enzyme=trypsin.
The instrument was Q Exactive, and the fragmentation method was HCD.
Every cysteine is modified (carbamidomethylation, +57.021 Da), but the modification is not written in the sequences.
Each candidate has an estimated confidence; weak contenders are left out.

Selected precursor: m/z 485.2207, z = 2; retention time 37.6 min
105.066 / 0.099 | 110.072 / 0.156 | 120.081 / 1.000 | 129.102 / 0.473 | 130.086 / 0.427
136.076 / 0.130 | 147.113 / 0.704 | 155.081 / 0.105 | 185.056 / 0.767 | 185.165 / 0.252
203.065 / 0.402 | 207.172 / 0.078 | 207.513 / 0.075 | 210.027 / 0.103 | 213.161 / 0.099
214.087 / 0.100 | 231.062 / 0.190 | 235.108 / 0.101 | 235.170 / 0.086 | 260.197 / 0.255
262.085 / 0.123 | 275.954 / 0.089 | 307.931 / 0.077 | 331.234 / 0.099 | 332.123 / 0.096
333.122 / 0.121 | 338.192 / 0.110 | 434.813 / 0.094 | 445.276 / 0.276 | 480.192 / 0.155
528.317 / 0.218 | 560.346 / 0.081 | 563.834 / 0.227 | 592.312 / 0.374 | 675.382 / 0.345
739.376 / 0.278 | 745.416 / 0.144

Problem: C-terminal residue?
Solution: K, lysine.

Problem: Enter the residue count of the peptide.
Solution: 8 residues in total.

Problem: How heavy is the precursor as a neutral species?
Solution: 968.427 Da, calculated as (m/z − 1.00728) × 2.

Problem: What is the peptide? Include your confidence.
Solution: DDFM[Oxidation]NAIK
Probability: 0.99

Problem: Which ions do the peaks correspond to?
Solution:
imm. F: 120.081
y1-H2O+: 129.102
y1-NH3+: 130.086
y1+: 147.113
a2+: 203.065
b2+: 231.062
y2+: 260.197
int. M[Oxidation]N: 262.085
y3+: 331.234
int. M[Oxidation]NA: 333.122
y4+: 445.276
int. FM[Oxidation]NA: 480.192
y5-CH4SO+: 528.317
y5+: 592.312
y6-CH4SO+: 675.382
y6+: 739.376

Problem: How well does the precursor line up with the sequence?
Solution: -0.5 ppm, based on a calculated m/z of 485.2209.

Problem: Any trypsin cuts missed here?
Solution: There are none.